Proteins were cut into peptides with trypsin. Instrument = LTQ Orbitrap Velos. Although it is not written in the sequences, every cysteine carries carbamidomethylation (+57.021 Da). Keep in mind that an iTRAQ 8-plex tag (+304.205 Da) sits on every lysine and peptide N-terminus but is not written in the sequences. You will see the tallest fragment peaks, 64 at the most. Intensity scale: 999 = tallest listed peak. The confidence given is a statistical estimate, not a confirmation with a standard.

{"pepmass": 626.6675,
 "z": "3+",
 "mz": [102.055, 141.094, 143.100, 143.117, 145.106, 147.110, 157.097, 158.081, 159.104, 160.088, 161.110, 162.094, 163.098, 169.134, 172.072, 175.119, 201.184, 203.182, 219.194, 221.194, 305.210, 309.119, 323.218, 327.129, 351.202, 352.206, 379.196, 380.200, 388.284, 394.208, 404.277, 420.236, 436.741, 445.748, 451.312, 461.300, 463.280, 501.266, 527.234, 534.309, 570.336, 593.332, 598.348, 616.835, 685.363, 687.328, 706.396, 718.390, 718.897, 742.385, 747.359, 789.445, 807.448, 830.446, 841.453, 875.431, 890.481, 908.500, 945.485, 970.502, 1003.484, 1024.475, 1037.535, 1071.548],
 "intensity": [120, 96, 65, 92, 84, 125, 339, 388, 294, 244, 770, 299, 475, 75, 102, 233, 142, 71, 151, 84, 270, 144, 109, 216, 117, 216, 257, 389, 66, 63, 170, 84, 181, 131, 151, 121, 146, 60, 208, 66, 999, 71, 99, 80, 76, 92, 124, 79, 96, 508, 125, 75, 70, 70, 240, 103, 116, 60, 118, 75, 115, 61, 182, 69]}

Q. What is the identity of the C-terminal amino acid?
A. Arginine, symbol R.

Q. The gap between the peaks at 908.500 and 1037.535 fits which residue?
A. The match is glutamate (E): gap 129.035, residue mass 129.043.

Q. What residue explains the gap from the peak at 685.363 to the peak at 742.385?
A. Subtraction gives 57.022, which matches the residue mass of glycine (G) (57.021).

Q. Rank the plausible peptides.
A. VGSTGTTEVGDPQVAR
Certainty: 0.99

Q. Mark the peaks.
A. 102.055 [E immonium], 175.119 [y1], 305.210 [whole tag], 404.277 [b1], 461.300 [b2], 570.336 [y5], 685.363 [y6], 706.396 [b5], 742.385 [y7], 789.445 [b6-H2O], 807.448 [b6], 841.453 [y8], 890.481 [b7-H2O], 908.500 [b7], 970.502 [y9], 1037.535 [b8], 1071.548 [y10]

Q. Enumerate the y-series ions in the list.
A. y1, y5, y6, y7, y8, y9 and y10.

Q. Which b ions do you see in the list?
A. b1, b2, b5, b6, b7 and b8.